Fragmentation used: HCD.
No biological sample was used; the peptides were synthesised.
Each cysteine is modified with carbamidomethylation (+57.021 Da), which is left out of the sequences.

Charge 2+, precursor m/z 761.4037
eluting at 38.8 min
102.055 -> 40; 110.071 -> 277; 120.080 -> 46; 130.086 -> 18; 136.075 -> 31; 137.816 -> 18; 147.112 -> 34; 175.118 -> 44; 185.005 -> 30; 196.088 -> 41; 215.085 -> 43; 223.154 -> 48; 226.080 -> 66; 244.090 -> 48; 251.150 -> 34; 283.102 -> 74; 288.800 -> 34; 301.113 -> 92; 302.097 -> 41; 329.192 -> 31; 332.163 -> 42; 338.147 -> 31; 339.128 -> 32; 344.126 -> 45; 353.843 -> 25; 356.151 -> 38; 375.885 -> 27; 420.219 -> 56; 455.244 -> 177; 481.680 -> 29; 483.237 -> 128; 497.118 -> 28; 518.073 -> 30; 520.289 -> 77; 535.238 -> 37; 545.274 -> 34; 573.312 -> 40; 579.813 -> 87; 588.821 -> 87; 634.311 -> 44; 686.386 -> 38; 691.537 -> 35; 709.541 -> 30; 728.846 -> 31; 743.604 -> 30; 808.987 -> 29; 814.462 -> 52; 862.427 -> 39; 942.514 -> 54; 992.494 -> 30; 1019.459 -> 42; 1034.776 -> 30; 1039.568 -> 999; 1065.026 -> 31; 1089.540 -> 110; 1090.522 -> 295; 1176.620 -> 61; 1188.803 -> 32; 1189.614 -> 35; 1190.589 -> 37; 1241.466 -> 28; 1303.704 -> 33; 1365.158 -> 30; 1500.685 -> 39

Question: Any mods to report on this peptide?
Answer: None.

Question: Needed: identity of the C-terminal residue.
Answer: Arginine [R].

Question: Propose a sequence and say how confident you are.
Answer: {"MTLHPQQIMIGPR": "near certain, 99%"}

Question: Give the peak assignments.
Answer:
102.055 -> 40 [none]; 110.071 -> 277 [imm H]; 120.080 -> 46 [none]; 130.086 -> 18 [none]; 136.075 -> 31 [none]; 137.816 -> 18 [none]; 147.112 -> 34 [none]; 175.118 -> 44 [y1]; 185.005 -> 30 [none]; 196.088 -> 41 [none]; 215.085 -> 43 [b2-H2O]; 223.154 -> 48 [internal-LH-CO]; 226.080 -> 66 [none]; 244.090 -> 48 [none]; 251.150 -> 34 [internal-LH]; 283.102 -> 74 [none]; 288.800 -> 34 [none]; 301.113 -> 92 [none]; 302.097 -> 41 [none]; 329.192 -> 31 [y3]; 332.163 -> 42 [none]; 338.147 -> 31 [none]; 339.128 -> 32 [none]; 344.126 -> 45 [none]; 353.843 -> 25 [none]; 356.151 -> 38 [none]; 375.885 -> 27 [none]; 420.219 -> 56 [none]; 455.244 -> 177 [a4]; 481.680 -> 29 [none]; 483.237 -> 128 [b4]; 497.118 -> 28 [none]; 518.073 -> 30 [none]; 520.289 -> 77 [y9 2+]; 535.238 -> 37 [none]; 545.274 -> 34 [none]; 573.312 -> 40 [y5]; 579.813 -> 87 [none]; 588.821 -> 87 [y10 2+]; 634.311 -> 44 [none]; 686.386 -> 38 [none]; 691.537 -> 35 [none]; 709.541 -> 30 [none]; 728.846 -> 31 [none]; 743.604 -> 30 [none]; 808.987 -> 29 [none]; 814.462 -> 52 [y7]; 862.427 -> 39 [none]; 942.514 -> 54 [y8]; 992.494 -> 30 [none]; 1019.459 -> 42 [none]; 1034.776 -> 30 [none]; 1039.568 -> 999 [y9]; 1065.026 -> 31 [none]; 1089.540 -> 110 [none]; 1090.522 -> 295 [none]; 1176.620 -> 61 [y10]; 1188.803 -> 32 [none]; 1189.614 -> 35 [none]; 1190.589 -> 37 [none]; 1241.466 -> 28 [none]; 1303.704 -> 33 [none]; 1365.158 -> 30 [none]; 1500.685 -> 39 [none]

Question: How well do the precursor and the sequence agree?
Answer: The error is -1.8 ppm relative to the theoretical m/z of 761.4051.

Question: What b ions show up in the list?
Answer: b4.

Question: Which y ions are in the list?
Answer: y1, y3, y5, y7, y8, y9 and y10.

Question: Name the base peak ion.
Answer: At m/z 1039.568: y9, corresponding to the last 9 residues (PQQIMIGPR), charge 1+.